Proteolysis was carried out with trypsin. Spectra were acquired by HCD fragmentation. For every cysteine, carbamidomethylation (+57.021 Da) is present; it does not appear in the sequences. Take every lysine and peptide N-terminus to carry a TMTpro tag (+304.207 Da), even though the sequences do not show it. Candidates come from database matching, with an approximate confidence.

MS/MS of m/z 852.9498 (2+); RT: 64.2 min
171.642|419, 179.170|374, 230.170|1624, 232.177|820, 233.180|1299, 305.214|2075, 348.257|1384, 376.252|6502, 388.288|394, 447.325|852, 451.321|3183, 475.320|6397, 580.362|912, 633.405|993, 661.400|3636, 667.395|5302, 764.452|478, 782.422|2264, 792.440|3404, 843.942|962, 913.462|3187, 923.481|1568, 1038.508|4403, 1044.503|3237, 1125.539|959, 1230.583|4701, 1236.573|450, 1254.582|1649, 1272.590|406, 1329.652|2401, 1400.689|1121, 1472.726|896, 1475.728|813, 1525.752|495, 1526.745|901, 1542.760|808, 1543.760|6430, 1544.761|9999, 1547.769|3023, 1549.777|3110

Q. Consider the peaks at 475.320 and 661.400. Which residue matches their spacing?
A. Gap: 186.080 | Match: tryptophan (W) | Residue mass: 186.079

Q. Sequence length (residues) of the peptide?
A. Length: 9 residues.

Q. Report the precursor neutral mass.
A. 1703.885 Da. Working: subtract the proton mass 1.00728 from the m/z, then multiply by 2.

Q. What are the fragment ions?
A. y(1) +K at 451.32 | y(2) +E at 580.36 | y(3) +S at 667.40 | y(4) +D at 782.42 | y(5) +M at 913.46 | y(6) +M at 1044.50 | y(7) +W at 1230.58 | y(8) +V at 1329.65 | b(1) +A at 376.25 | b(2) +V at 475.32 | b(3) +W at 661.40 | b(4) +M at 792.44 | b(5) +M at 923.48 | b(6) +D at 1038.51 | b(7) +S at 1125.54 | b(8) +E at 1254.58 | b(8)-H2O at 1236.57 | a(1) at 348.26 | a(2) at 447.33 | a(3) at 633.41 | precursor-H2O 2+ at 843.94 | whole tag at 305.21

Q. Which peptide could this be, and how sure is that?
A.
#1 AVWMMDSEK	99%

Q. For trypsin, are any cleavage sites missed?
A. No missed cleavages.

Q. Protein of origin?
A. E3 ubiquitin-protein ligase NEDD4 (Nedd4, P46935), residues 798 to 806.

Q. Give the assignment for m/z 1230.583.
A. The signal at m/z 1230.583 is annotated y(7): the last 7 residues (WMMDSEK), charge 1+.

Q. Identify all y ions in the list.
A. y1, y2, y3, y4, y5, y6, y7 and y8.